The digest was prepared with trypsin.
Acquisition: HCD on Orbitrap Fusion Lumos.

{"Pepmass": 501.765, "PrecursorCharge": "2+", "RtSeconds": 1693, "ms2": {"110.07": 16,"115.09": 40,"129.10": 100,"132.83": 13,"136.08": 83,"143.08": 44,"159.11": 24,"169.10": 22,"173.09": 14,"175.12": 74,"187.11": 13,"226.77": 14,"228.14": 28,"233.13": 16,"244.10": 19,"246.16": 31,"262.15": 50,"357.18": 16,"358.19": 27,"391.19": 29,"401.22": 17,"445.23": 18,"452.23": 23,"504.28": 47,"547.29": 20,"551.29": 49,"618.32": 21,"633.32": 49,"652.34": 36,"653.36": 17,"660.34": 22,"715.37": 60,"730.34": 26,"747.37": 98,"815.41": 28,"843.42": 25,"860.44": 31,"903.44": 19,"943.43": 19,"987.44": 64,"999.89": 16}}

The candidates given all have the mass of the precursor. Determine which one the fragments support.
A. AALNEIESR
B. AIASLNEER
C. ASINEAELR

AALNEIESR, labeled A.

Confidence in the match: 99%
Assigned peaks:
ion	m/z
a2	115.09
b2	143.08
y1	175.12
y2	262.15
int LNE	357.18
y3	391.19
y4	504.28
y5	633.32
y6-17	730.34
y6	747.37
y7-17	843.42
y7	860.44